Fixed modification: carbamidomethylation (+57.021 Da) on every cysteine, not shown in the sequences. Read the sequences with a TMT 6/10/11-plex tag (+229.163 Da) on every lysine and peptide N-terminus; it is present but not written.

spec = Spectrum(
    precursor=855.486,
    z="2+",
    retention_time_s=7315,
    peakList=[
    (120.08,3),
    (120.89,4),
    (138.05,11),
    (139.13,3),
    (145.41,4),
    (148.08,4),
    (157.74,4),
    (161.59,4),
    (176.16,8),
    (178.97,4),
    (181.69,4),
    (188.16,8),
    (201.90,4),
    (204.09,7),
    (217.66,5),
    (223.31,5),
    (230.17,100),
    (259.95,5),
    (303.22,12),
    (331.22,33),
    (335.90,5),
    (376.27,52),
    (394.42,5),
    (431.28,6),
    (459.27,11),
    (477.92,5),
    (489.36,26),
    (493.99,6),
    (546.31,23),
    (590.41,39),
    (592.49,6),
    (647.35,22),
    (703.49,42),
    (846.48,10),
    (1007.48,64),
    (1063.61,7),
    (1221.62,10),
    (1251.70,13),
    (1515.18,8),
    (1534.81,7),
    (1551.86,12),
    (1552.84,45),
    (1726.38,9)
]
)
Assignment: TQSTSGTDITLK
Match confidence: secure, 99%
Modified residues: only the fixed ones | Formula: C67[13C]8H130N16[15N]2O26 | Theoretical neutral mass: 1708.9613 Da | Share of listed intensity explained: 71% | Bond coverage: 8 of 11 | Source protein: Receptor-type tyrosine-protein phosphatase H (PTPRH, Q9HD43) | Protein's organism: Homo sapiens | Order taken from the database: S5-D8
Identified fragments:
230.17  tag ion
303.22  a_1
331.22  b_1
376.27  y_1
431.28  a_2
459.27  b_2
489.36  y_2
546.31  b_3
590.41  y_3
647.35  b_4
703.49  y_4
846.48  p-H2O++
1007.48  b_8
1063.61  y_8
1221.62  b_10
1251.70  y_10

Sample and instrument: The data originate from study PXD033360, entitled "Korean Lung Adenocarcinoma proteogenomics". Taxon: Homo sapiens. Sample conditions: material: lung tissue; clinical group: never-smoker lung adenocarcinoma without EGFR or ALK alteration; extract: tryptic peptides, high-pH reversed-phase fraction, global proteome; fraction: 17. Digestion enzyme: trypsin. How were the spectra acquired? On Q Exactive, using HCD.